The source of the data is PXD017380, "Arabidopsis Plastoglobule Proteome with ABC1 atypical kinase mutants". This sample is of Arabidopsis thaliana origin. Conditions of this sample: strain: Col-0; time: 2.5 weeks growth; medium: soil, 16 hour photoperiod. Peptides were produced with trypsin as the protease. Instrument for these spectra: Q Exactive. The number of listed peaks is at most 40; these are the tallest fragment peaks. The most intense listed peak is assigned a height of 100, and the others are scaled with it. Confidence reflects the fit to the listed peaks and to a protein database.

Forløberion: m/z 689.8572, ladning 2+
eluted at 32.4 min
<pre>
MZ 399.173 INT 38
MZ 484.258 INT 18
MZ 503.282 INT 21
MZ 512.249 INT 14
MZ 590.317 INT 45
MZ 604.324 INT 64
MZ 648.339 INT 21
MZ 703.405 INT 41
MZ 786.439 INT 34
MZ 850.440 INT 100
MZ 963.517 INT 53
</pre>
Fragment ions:
850.440  y8
604.324  y11 2+
963.517  y9
590.317  y6
703.405  y7
399.173  b4-NH3
786.439  y8-CH4SO
503.282  y5
512.249  b5-NH3
Likeliest peptide: NGPFIM(ox)LSATKPS
Certainty: almost certain, 99%
Mods: oxidation on M6
Elemental formula: C61H99N15O19S
Calculated monoisotopic mass: 1377.6962 Da
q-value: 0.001
Observed mass: 1377.700 Da